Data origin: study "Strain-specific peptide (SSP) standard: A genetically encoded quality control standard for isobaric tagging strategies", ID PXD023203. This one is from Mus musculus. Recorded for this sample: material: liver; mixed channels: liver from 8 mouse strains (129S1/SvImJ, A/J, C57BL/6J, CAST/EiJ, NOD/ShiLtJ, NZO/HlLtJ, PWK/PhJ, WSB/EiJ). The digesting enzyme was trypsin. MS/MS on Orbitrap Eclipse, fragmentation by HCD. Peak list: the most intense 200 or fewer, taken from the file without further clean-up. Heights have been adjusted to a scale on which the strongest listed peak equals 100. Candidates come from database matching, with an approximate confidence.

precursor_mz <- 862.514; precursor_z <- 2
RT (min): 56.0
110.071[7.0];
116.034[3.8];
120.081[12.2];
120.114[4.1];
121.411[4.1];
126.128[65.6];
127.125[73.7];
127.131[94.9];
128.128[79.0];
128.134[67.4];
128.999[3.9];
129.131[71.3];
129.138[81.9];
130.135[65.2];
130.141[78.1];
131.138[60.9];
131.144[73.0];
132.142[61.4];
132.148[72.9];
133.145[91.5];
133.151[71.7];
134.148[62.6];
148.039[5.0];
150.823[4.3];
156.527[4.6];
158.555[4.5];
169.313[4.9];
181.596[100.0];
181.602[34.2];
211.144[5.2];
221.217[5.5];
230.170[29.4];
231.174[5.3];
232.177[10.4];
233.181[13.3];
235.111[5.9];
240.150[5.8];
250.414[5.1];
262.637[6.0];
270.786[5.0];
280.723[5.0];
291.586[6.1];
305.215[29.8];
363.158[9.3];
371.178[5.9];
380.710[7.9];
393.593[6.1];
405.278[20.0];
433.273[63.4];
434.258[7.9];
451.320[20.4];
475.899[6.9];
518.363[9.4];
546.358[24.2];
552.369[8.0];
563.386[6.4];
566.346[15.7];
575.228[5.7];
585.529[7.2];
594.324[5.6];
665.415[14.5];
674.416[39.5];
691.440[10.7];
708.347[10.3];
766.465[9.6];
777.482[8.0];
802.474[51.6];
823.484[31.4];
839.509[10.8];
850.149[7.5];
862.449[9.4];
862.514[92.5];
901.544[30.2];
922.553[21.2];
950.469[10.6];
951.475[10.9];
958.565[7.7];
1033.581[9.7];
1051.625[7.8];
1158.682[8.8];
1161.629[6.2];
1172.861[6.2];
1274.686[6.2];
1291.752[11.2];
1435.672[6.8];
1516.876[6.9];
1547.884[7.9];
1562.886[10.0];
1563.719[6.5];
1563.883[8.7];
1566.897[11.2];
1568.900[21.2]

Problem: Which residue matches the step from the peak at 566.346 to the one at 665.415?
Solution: The gap equals 99.069 and corresponds to valine (V), which has a residue mass of 99.068.

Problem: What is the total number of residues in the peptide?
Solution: It contains 10 residues.

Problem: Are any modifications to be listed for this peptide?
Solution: Yes, it has a TMTpro tag on the N-terminus, formylation on S9 and a TMTpro tag on K10.

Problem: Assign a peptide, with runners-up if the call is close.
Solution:
1) (+304.21)-QLQQVGTVS(+27.99)K(+304.21): 0.90

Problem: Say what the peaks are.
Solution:
- 126.128: reporter ion
- 127.125: reporter ion
- 127.131: reporter ion
- 128.128: reporter ion
- 128.134: reporter ion
- 129.131: reporter ion
- 129.138: reporter ion
- 130.135: reporter ion
- 130.141: reporter ion
- 131.138: reporter ion
- 131.144: reporter ion
- 132.142: reporter ion
- 132.148: reporter ion
- 133.145: reporter ion
- 133.151: reporter ion
- 134.148: reporter ion
- 305.215: intact tag
- 405.278: a1
- 433.273: b1
- 451.320: y1
- 518.363: a2
- 546.358: b2
- 566.346: y2
- 665.415: y3
- 674.416: b3
- 766.465: y4
- 802.474: b4
- 823.484: y5
- 862.514: precursor^2
- 901.544: b5
- 922.553: y6
- 958.565: b6
- 1033.581: y7-NH3
- 1158.682: b8
- 1291.752: y9

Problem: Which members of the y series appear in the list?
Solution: y1, y2, y3, y4, y5, y6 and y9.

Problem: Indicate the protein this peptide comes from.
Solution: Mitochondrial amidoxime reducing component 2 (Mtarc2, Q922Q1), residues 50 to 59.